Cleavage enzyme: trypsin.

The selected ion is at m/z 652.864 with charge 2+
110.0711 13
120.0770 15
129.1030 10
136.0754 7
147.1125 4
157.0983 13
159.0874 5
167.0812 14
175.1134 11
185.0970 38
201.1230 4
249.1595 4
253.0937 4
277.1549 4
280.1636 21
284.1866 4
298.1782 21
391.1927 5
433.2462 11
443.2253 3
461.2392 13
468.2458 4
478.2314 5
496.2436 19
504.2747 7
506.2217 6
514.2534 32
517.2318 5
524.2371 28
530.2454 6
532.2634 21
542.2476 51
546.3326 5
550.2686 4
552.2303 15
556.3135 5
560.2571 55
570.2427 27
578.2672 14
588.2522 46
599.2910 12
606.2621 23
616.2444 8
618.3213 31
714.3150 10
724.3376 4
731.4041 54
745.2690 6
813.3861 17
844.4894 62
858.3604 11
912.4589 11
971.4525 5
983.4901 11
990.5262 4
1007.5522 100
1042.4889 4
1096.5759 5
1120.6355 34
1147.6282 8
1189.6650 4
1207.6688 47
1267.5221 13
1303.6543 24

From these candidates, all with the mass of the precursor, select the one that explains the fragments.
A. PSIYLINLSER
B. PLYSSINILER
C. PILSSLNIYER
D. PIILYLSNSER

Answer: A (PSIYLINLSER). Tally of matched b and y ions: 10 for A, 3 for B, 1 for C and 2 for D.

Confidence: very strong, 99%
Fragment annotation:
1007.55 → y8
844.49 → y7
731.40 → y6
1207.67 → y10
1120.64 → y9
618.32 → y5
280.16 → b3-H2O
298.18 → b3
167.08 → b2-H2O
157.10 → a2
461.24 → b4
433.25 → a4
136.08 → imm Y
504.27 → y4
391.19 → y3
556.31 → b5-H2O
277.15 → internal IY
249.16 → internal IY-CO
990.53 → y8-NH3
201.12 → internal SI
1189.67 → y10-H2O
443.23 → b4-H2O